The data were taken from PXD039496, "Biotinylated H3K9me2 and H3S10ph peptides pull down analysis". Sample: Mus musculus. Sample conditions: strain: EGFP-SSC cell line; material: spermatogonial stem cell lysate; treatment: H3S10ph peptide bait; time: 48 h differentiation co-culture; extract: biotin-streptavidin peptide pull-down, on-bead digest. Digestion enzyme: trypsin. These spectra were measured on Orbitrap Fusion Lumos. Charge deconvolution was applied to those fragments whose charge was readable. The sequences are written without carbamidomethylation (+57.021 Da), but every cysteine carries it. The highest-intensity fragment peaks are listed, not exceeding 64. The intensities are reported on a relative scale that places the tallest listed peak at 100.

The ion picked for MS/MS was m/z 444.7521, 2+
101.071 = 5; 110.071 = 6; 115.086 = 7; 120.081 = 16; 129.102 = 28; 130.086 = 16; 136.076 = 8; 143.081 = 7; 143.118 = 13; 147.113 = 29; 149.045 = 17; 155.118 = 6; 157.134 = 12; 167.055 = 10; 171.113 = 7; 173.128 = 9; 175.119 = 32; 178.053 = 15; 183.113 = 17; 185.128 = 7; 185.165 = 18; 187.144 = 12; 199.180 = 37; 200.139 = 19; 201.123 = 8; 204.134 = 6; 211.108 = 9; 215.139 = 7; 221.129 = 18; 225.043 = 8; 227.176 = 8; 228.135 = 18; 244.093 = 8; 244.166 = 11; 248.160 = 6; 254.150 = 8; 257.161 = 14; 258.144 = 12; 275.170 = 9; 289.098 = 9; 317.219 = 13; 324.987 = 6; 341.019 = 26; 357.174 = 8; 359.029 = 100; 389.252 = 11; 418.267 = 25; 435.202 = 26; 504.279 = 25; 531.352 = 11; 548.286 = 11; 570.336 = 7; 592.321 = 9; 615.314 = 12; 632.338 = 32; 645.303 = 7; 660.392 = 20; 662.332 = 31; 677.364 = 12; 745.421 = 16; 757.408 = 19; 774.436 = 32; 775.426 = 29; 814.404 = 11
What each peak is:
y1 +K	147.113
y2 +Q	275.170
y3 +C	435.202
y4 +I	548.286
y5 +N	662.332
b2 +LL	227.176
y1-H2O	129.102
y1-NH3	130.086
y2-H2O	257.161
y2-NH3	258.144
y5-NH3	645.303
a2	199.180
immonium Q	101.071
Candidate sequences:
1) LLNICQK: 99%
Modifications: only the fixed ones; Chemical formula: C38H69N11O11S; Theoretical neutral mass: 887.4899 Da; Mass error: -0.3 ppm; Cleavages seen: 5 of 6; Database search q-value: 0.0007; Source protein: HEAT repeat-containing protein 1 (Heatr1, G3X9B1); Taxon: Mus musculus; Residues the ladder does not order: none